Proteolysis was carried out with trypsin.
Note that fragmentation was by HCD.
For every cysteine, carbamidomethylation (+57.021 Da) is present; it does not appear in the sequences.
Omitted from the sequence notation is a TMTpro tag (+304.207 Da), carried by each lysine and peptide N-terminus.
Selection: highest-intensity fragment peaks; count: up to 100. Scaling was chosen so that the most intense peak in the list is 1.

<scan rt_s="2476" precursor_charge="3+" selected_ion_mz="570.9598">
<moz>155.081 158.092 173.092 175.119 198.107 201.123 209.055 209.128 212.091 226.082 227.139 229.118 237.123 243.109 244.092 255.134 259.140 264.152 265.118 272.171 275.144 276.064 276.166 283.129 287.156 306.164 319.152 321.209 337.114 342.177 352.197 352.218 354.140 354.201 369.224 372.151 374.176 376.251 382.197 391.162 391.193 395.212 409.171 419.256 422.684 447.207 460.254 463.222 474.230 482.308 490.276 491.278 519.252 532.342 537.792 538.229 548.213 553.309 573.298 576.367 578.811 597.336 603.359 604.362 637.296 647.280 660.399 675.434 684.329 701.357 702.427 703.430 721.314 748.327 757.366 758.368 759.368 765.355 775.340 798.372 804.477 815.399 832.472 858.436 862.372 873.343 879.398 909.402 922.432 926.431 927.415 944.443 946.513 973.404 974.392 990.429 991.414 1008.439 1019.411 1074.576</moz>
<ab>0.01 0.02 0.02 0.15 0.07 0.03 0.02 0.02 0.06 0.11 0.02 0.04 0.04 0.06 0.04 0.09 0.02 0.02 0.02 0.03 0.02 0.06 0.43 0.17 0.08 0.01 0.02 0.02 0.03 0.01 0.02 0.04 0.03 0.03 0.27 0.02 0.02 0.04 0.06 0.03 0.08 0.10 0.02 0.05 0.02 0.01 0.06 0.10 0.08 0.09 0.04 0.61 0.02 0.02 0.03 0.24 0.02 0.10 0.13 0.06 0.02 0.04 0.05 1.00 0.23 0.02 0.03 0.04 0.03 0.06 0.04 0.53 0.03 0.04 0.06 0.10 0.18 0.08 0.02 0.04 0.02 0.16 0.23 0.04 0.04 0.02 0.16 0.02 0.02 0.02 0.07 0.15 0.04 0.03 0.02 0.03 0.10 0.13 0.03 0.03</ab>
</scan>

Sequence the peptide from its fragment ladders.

From precursor m/z 570.9598 and charge 3+, the neutral mass comes to 1709.858 Da.

y series (read from the C-terminus; start 19.018, water plus a proton):
y1 175.119: +156.101 = R
y2 276.166: +101.047 = T
y3 391.193: +115.027 = D
y4 538.229: +147.036 = M(+15.99)
y5 637.296: +99.067 = V
y6 765.355: +128.059 = Q
y7 879.398: +114.043 = N
y8 1008.439: +129.041 = E
Going from the last y ion to the whole peptide (MH+): 702.43 = a gap of unknown composition

From a start of one proton (1.007), the b ions read from the N-terminal end:
b1 376.251: +375.244 = A with the terminal +304.21
b2 491.278: +115.027 = D
b3 604.362: +113.084 = L/I
b4 703.430: +99.068 = V
b5 832.472: +129.042 = E
b6 946.513: +114.041 = N
b7 1074.576: +128.063 = Q

The matching sequence is ADIVENQVM[+15.9949]DTR, which has a calculated mass of 1709.858 Da. Telling L from I takes more than these masses.

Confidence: 99%
Peaks accounted for: y1-NH3 at 158.09, y1 at 175.12, DI-CO internal at 201.12, EN-H2O internal at 226.08, DI internal at 229.12, NQ internal at 243.11, EN internal at 244.09, y2-NH3 at 259.14, y2 at 276.17, y5^2 at 319.15, NQV internal at 342.18, ENQ-H2O internal at 354.14, ENQ internal at 372.15, y6-H2O^2 at 374.18, b1 at 376.25, y3 at 391.19, y4-CH4SO at 474.23, b2 at 491.28, y4 at 538.23, y5-CH4SO at 573.30, a3 at 576.37, b3 at 604.36, y5 at 637.30, a4 at 675.43, y6-CH4SO at 701.36, b4 at 703.43, y6-NH3 at 748.33, y6 at 765.36, a5 at 804.48, y7-CH4SO at 815.40, b5 at 832.47, y7-NH3 at 862.37, y7 at 879.40, y8-CH4SO at 944.44, b6 at 946.51, y8-H2O at 990.43, y8-NH3 at 991.41, y8 at 1008.44, b7 at 1074.58